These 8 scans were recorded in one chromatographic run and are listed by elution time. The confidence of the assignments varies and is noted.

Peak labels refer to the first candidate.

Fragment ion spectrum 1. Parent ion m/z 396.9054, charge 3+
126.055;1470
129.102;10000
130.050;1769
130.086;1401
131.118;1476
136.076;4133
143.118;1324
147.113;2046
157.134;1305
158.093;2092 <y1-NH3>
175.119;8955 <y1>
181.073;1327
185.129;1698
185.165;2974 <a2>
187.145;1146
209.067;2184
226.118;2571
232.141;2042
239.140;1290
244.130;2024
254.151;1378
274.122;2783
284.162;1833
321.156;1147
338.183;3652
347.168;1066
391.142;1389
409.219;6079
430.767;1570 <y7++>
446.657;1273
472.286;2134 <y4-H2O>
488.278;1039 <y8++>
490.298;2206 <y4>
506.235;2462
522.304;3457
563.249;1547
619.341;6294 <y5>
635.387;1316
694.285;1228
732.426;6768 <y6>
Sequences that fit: {"IVDKLETTLR via the M+1 peak": "99%"}

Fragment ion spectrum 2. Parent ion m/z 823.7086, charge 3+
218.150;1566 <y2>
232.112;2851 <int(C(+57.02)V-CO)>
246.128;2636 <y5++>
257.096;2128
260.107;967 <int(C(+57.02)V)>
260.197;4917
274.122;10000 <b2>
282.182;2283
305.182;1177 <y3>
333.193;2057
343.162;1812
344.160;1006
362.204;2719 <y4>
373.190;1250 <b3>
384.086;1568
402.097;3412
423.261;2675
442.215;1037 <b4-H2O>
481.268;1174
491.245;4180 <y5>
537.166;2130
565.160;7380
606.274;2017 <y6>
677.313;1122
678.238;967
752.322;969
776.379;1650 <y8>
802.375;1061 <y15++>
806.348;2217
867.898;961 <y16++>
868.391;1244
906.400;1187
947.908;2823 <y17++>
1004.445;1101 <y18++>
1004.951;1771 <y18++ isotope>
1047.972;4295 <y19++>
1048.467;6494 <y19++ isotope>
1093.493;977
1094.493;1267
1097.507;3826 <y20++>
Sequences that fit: {"LC(+57.02)VSLC(+57.02)MANRDENQGIDEGSAK via the M+2 peak": "99%"}

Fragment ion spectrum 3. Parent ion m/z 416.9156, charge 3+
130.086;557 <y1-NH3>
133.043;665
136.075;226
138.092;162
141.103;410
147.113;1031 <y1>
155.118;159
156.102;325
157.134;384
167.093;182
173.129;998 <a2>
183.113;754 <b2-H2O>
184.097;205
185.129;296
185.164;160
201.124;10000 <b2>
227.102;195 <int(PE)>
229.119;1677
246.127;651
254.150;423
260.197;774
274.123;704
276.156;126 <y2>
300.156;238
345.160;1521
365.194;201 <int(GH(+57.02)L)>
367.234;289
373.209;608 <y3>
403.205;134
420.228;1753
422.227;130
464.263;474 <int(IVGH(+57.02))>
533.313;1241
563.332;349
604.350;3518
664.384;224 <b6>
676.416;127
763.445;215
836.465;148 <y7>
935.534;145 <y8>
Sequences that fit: {"LSIVGH(+57.02)LVPEK": "70%", "none of these": "30%"}

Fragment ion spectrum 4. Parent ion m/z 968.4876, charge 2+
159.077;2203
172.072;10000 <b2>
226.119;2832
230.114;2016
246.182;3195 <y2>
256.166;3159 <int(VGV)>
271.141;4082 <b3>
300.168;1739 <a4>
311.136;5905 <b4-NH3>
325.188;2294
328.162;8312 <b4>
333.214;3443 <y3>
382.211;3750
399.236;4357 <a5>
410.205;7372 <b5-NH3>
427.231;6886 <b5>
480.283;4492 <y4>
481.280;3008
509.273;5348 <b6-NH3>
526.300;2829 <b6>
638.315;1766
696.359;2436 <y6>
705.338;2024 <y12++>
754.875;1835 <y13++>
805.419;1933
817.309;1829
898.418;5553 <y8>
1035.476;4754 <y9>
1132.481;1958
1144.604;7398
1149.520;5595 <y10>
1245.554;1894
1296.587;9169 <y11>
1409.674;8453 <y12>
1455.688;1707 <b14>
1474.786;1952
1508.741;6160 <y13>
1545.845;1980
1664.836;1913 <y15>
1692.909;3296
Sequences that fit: {"GNVGVVLFNHSDTDFSVK via the M+1 peak": "99%"}

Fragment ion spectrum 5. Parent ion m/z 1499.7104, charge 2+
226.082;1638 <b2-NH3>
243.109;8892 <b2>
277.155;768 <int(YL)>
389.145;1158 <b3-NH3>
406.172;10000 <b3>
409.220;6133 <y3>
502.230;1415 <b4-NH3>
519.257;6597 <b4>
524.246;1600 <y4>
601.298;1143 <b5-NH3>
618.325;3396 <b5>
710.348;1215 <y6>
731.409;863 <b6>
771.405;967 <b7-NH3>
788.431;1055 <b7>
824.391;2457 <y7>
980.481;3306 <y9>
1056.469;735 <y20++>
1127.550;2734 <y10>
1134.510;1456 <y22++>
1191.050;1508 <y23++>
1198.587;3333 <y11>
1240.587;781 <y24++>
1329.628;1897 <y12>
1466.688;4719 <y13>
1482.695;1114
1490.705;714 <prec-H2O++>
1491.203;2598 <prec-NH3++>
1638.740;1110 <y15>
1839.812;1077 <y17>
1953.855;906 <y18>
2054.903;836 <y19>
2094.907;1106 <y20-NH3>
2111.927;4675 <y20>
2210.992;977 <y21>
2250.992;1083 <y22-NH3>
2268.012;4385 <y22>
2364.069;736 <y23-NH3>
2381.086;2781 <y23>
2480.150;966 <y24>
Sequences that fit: {"NQYLVLGVGTNSNGDHMAFGVNSVDSFR": "75%", "none of these": "25%"}

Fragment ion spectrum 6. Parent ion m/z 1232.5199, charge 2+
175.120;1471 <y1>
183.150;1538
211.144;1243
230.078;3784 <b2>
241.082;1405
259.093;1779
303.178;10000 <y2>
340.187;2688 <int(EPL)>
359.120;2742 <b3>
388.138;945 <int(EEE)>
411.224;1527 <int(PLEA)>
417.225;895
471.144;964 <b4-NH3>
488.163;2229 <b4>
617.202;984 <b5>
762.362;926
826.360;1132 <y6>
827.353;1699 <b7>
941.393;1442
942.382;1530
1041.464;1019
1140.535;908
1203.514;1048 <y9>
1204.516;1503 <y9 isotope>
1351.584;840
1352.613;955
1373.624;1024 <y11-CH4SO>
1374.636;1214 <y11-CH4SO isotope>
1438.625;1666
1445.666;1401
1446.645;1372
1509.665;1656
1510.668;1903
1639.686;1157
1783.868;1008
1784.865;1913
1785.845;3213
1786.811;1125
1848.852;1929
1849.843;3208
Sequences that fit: {"NDEEEPLEASFYVDFM(+15.99)NN(+0.98)QR": "75%", "NDEEEPLEASFYVDFM(+15.99)N(+0.98)NQR": "20%"}

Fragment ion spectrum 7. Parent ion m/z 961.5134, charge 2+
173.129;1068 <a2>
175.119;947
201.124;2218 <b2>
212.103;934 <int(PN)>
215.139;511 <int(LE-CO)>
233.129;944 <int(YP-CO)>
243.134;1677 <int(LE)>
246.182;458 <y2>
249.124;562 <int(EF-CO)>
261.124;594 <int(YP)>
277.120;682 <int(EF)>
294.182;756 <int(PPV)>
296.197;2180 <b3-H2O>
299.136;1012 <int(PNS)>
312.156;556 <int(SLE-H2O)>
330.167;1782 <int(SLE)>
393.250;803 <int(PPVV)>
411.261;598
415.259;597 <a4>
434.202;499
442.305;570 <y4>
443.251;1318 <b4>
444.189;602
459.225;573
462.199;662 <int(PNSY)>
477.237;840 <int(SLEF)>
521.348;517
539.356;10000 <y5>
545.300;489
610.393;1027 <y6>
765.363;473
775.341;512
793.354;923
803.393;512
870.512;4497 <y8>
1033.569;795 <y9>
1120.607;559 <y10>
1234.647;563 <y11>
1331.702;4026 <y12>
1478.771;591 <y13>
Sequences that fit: {"LSLEFPNSYPYAPPVVK via the M+1 peak": "99%"}

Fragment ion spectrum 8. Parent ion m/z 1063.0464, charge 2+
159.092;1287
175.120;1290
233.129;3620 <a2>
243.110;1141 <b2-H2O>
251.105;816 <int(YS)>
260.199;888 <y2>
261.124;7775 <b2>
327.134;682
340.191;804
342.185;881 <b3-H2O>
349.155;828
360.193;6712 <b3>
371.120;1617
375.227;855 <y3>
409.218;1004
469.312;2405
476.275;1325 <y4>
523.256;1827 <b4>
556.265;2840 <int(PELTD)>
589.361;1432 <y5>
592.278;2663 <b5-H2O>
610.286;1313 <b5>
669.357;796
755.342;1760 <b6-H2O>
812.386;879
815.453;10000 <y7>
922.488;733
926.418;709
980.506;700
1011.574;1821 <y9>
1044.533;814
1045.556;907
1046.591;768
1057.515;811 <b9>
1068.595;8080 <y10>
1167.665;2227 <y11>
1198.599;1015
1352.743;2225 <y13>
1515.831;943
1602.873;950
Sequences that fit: {"(+42.01)-AFVYSYGQVGPVPELTDIK": "90%"}

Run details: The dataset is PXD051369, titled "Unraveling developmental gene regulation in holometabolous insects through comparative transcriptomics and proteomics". Species of origin: Bombyx mori. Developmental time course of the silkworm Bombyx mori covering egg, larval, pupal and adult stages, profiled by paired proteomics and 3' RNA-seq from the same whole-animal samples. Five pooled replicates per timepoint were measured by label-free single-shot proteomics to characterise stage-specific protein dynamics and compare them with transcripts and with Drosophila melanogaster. Experimental condition: material: whole animal; time: egg, freshly laid (white); stage: egg. Proteins were subjected to digestion with trypsin. Acquisition details: instrument Orbitrap Exploris 480, fragmentation HCD.